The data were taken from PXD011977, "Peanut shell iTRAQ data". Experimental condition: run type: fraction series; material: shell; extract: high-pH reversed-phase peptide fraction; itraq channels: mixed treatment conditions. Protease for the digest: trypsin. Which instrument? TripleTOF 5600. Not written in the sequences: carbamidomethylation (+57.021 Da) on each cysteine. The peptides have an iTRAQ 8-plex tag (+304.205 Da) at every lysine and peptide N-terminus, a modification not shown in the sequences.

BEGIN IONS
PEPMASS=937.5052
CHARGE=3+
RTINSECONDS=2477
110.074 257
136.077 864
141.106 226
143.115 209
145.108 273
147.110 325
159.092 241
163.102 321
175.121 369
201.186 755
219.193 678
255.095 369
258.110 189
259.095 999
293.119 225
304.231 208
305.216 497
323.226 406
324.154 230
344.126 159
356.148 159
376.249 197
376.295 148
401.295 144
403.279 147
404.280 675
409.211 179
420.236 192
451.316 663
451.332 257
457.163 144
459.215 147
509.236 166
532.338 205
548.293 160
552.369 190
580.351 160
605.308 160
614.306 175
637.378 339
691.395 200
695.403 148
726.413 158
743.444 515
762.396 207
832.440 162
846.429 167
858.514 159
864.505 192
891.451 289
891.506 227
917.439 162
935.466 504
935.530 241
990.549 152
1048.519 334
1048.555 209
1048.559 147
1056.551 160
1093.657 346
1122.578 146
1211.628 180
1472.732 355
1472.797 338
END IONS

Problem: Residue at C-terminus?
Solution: Lysine [K].

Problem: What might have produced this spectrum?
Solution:
1. DQTNTAIYEYSVWANLGEK (very strong, 99%)

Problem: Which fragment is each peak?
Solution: 136.077 immonium Y; 159.092 immonium W; 420.236 b1; 451.316 y1; 548.293 b2; 580.351 y2; 637.378 y3; 846.429 b5-H2O; 864.505 y5; 917.439 b6-H2O; 935.466 b6; 935.530 y6; 1048.559 b7; 1211.628 b8

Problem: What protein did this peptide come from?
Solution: Carbohydrate-binding-like fold protein (Ahy_B06g080698, A0A444YIW5), residues 707 to 725.

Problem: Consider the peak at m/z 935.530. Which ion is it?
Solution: mz=935.530; ion=y6; description=the last 6 residues (ANLGEK), charge 1+

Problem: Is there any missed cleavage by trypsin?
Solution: Zero.